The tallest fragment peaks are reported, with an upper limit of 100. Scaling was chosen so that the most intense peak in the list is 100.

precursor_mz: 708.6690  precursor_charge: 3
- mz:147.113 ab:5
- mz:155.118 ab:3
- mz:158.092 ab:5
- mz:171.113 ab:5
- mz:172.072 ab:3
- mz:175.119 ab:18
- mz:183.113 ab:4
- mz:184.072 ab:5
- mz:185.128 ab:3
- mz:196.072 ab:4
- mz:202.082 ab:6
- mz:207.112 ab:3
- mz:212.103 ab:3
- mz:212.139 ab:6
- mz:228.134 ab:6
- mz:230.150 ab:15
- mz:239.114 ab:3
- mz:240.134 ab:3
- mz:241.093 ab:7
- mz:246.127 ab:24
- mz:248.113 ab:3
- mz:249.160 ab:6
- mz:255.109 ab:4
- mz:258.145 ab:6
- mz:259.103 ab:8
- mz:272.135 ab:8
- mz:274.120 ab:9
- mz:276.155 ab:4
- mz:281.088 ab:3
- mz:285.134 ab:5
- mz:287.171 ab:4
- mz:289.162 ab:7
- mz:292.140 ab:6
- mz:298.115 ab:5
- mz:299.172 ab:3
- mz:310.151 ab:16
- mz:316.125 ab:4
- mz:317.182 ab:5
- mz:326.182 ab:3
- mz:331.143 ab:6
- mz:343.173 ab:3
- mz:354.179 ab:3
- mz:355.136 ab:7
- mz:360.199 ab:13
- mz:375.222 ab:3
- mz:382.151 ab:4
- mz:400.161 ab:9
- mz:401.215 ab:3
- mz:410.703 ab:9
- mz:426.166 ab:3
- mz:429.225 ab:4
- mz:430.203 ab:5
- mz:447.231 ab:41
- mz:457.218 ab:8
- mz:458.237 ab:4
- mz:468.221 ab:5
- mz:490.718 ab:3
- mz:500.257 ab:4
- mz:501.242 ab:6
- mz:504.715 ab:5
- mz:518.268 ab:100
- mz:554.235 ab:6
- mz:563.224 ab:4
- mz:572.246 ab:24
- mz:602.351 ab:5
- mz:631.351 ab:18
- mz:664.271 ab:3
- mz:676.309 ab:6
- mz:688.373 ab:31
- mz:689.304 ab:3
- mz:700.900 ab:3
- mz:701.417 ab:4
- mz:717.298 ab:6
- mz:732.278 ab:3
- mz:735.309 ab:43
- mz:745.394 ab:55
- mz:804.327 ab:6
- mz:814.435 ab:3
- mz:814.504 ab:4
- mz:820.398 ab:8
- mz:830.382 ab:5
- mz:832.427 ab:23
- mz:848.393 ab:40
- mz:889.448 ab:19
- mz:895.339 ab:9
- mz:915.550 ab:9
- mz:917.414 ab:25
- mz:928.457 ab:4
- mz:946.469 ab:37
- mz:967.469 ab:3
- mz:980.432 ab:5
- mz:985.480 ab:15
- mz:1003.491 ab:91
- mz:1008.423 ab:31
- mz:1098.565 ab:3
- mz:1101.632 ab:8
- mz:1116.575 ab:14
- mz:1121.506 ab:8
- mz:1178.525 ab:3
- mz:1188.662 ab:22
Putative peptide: ATHFDYIC(cam)IGGGSGGIASANR [99%]
PTMs: carbamidomethylation on C8
Precursor mass error: -0.1 ppm
Cleavages seen: 18 of 20
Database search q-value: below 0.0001
Protein's organism: Aliivibrio salmonicida
Order taken from the database: A1-H3
Labelled peaks:
mz,ion
518.268,y5
1003.491,y12
745.394,y8
735.309,b6
447.231,y4
848.393,b7
946.469,y11
1008.423,b8
688.373,y7
572.246,b5
246.127,internal IC(cam)-CO
832.427,y9
889.448,y10
631.351,y6
175.119,y1
310.151,b3
985.480,y12-H2O
1116.575,y13
360.199,y3
400.161,internal HFD
274.120,internal IC(cam)
820.398,a7
259.103,internal GGGS
1121.506,b9
457.218,b4
272.135,y2-NH3
289.162,y2
501.242,y5-NH3
202.082,internal GGS
228.134,internal IGG
554.235,b5-H2O
292.140,b3-H2O
717.298,b6-H2O
331.143,internal C(cam)IG
830.382,b7-H2O
171.113,internal IG
504.715,b8^2
184.072,internal GGS-H2O
980.432,a8
158.092,y1-NH3
285.134,internal HF
430.203,y4-NH3
429.225,a4
563.224,internal HFDY
928.457,y11-H2O
500.257,y5-H2O
239.114,internal TH
299.172,internal GGIA
426.166,internal FDY
1178.525,b10
185.128,internal IA
172.072,internal GGG
1098.565,y13-H2O
343.173,y3-NH3

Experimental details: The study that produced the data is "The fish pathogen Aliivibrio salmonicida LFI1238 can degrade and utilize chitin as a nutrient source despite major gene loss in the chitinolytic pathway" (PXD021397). Organism: Aliivibrio salmonicida LFI1238. Conditions of this sample: strain: LFI1238; medium: minimal medium with 1% beta-chitin as sole carbon source; time: mid-exponential phase. The digestion used trypsin. Spectra from Q Exactive, fragmentation method HCD.